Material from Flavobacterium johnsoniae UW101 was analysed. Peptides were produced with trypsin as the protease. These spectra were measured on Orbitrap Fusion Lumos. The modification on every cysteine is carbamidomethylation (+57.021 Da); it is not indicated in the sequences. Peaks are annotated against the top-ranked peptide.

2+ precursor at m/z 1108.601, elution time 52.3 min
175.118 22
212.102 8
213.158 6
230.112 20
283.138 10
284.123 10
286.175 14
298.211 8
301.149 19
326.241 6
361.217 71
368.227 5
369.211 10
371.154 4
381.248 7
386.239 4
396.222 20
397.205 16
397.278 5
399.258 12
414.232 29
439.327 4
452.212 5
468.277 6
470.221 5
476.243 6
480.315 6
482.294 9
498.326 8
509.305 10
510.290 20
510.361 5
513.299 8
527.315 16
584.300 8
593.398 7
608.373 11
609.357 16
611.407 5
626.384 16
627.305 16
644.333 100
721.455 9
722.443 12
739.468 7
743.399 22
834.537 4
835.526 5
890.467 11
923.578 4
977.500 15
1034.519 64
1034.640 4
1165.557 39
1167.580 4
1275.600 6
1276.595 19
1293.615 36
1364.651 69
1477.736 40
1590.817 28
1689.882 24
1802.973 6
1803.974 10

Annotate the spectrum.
{"y1 +R": 175.118, "y3 +SV": 361.217, "y4 +D": 476.243, "y6 +PA": 644.333, "y7 +V": 743.399, "y8 +F": 890.467, "y9 +S": 977.500, "y10 +G": 1034.519, "y11 +M": 1165.557, "y12 +Q": 1293.615, "y13 +A": 1364.651, "y14 +L": 1477.736, "y15 +L": 1590.817, "y16 +V": 1689.882, "y17 +I": 1802.973, "b2 +QT": 230.112, "b3 +A": 301.149, "b4 +L": 414.232, "b5 +I": 527.315, "b6 +V": 626.384, "b7 +L": 739.468, "b9 +LA": 923.578, "y6-NH3": 627.305, "y12-H2O": 1275.600, "y12-NH3": 1276.595, "b2-H2O": 212.102, "b3-H2O": 283.138, "b3-NH3": 284.123, "b4-H2O": 396.222, "b4-NH3": 397.205, "b5-H2O": 509.305, "b5-NH3": 510.290, "b6-H2O": 608.373, "b6-NH3": 609.357, "b7-H2O": 721.455, "b7-NH3": 722.443, "b8-H2O": 834.537, "b8-NH3": 835.526, "a4": 386.239, "int IV": 213.158, "int TAL": 286.175, "int ALI": 298.211, "int LIV": 326.241, "int PADS": 371.154, "int ALIV": 397.278, "int TALI": 399.258, "int LIVL": 439.327, "int PADSV": 470.221, "y17 isotope": 1803.974}

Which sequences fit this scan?
QTALIVLLAQMGSFVPADSVR
Confidence: 0.99

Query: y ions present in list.
y1, y3, y4, y6, y7, y8, y9, y10, y11, y12, y13, y14, y15, y16 and y17.